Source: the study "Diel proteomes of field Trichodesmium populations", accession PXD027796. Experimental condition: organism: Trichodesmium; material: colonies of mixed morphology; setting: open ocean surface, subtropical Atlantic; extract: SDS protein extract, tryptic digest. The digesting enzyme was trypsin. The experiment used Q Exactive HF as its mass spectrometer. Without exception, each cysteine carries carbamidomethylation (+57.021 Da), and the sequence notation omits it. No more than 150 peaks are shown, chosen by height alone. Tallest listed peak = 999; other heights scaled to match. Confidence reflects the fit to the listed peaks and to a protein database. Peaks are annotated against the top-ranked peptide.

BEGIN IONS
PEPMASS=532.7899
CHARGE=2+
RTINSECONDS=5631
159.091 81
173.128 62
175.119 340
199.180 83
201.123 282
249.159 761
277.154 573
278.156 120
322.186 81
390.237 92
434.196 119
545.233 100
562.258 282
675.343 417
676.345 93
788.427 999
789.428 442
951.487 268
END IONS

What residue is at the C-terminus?
Arginine (R)

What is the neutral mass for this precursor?
1063.565 Da. Working: subtract the proton mass 1.00728 from the m/z, then multiply by 2.

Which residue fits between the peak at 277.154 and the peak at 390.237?
Between the peaks lies a gap of 113.083, matching leucine or isoleucine (L/I), for which the residue mass is 113.084.

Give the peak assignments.
788.427: y7 | 249.159: a2 | 277.154: b2 | 789.428: y7 13C | 675.343: y6 | 175.119: y1 | 562.258: y5 | 951.487: y8 | 278.156: b2 13C | 434.196: y4 | 545.233: y5-NH3 | 676.345: y6 13C | 390.237: b3

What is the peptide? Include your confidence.
IYLIQSGDR
Assignment confidence: 99%
Other candidates: n/a